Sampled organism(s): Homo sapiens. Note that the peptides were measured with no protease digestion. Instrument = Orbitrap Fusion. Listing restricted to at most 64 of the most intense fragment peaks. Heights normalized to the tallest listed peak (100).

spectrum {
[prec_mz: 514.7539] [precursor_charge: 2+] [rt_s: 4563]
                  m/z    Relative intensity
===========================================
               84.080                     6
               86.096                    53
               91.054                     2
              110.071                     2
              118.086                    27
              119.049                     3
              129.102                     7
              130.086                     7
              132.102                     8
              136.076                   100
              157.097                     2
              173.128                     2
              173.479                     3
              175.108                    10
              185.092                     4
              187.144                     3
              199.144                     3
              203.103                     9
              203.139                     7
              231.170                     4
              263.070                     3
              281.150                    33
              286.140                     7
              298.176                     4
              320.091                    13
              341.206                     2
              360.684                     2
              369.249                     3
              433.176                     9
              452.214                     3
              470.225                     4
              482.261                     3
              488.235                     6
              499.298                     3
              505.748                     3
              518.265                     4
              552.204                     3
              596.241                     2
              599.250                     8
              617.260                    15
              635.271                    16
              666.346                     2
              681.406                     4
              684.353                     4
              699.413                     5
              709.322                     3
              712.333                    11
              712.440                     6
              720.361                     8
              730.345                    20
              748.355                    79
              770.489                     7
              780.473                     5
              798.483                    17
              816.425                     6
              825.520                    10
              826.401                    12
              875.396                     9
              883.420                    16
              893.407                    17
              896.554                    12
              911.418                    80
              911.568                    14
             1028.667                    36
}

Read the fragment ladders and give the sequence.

In neutral form, the 2+ precursor at m/z 514.7539 has a mass of 1027.493 Da.

y ions: C-terminus first, starting mass water plus a proton (19.018):
y1 118.086: +99.068 = V
y2 281.150: +163.064 = Y
y? 826.401: +545.251 = an unresolved gap
Gap between the last y ion and the whole peptide (MH+): 202.10 = possibly T + T

b series | from N-terminus | start H+ (1.007):
b2 203.103: +202.096 = possibly A + M, or C + V, or T + T
b? 488.235: +285.132 = possibly E + R, or V + W
b? 635.271: +147.036 = M(+15.99)
b? 748.355: +113.084 = L/I
b? 911.418: +163.063 = Y
From the end of the b ladder to the whole peptide (MH+, less water): 99.07 = V

Sequence with mass gaps: {202.096}{285.132}M[+15.9949]LYV. Each L may be isoleucine.

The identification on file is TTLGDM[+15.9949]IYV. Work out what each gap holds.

TT accounts for the 202.096 gap (calc. 202.095).
LGD accounts for the 285.132 gap (calc. 285.132).
Its calculated mass is 1027.490 Da, and the precursor gives 1027.493.

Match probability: 99%
Labelled peaks: {"L/I immonium": 86.096, "y1": 118.086, "Y immonium": 136.076, "a2": 175.108, "b2-H2O": 185.092, "b2": 203.103, "internal-DM[+15.9949]": 263.070, "y2": 281.150, "internal-LGD": 286.140, "b3-H2O": 298.176, "internal-GDM[+15.9949]": 320.091, "internal-LGDM[+15.9949]": 433.176, "b5-H2O": 470.225, "b5": 488.235, "parent-H2O^2+": 505.748, "b6-H2O": 617.260, "b6": 635.271, "b7-CH4SO": 684.353, "a7": 720.361, "b7-H2O": 730.345, "b7": 748.355, "y7": 826.401, "a8": 883.420, "b8-H2O": 893.407, "b8": 911.418}